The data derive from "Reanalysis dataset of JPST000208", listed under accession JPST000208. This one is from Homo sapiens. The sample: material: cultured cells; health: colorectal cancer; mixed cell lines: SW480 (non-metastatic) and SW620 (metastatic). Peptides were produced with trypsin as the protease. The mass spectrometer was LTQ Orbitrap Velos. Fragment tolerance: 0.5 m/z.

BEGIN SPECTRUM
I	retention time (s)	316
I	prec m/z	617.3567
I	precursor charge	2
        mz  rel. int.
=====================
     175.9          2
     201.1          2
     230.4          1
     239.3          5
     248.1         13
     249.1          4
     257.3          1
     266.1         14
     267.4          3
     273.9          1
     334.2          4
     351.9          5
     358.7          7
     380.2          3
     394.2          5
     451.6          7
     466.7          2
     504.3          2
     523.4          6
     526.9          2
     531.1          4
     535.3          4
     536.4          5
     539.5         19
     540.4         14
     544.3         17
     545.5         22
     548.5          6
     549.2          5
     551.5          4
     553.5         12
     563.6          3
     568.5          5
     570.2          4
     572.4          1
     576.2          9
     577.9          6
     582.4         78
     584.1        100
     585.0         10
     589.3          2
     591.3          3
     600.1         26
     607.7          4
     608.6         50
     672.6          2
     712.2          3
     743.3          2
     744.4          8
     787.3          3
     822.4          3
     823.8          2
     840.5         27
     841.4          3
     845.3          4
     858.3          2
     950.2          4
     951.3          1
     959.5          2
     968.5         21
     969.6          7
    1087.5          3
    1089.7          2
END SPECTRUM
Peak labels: y8 = 743.3; y9 = 840.5; y10 = 968.5; b2 = 266.1; b3 = 394.2; b8 = 787.3; b9 = 858.3; b10 = 959.5; b11 = 1087.5; y9-H2O = 822.4; b2-H2O = 248.1; a6 = 591.3; y5 or b5-H2O = 544.3; precursor-H2O++ = 608.6; y10 isotope = 969.6
Leading candidate: HQKPAGAPATKK (confident)
Mods: none; Monoisotopic mass: 1232.6990 Da; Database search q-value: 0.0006; Protein: Signal recognition particle subunit SRP72 (SRP72, O76094); Protein's organism: Homo sapiens; Precursor neutral mass: 1232.699 Da